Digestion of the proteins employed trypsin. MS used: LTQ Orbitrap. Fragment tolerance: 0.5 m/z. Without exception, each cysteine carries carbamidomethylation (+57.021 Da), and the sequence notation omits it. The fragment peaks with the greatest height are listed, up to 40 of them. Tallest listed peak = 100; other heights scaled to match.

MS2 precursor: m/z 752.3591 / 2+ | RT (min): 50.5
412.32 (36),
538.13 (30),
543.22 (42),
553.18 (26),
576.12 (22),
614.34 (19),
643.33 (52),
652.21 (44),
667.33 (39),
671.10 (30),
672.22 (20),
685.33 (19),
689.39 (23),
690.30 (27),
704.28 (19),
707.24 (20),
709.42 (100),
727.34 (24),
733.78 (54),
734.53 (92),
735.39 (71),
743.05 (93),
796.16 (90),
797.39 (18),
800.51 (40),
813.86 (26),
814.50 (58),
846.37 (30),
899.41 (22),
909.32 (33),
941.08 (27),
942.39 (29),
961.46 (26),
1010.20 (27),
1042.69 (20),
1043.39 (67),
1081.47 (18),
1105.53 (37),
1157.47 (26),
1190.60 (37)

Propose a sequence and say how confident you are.
AELFTQSCADLDK[Label:13C(6)]
Assignment confidence: very strong

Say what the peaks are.
652.21 (y11²⁺), 690.30 (b6), 727.34 (y6), 743.05 (precursor-H2O²⁺), 814.50 (y7), 942.39 (y8), 1043.39 (y9), 1190.60 (y10)

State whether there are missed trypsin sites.
Zero missed sites.

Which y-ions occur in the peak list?
y6, y7, y8, y9, y10 and y11.

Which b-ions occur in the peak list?
b6.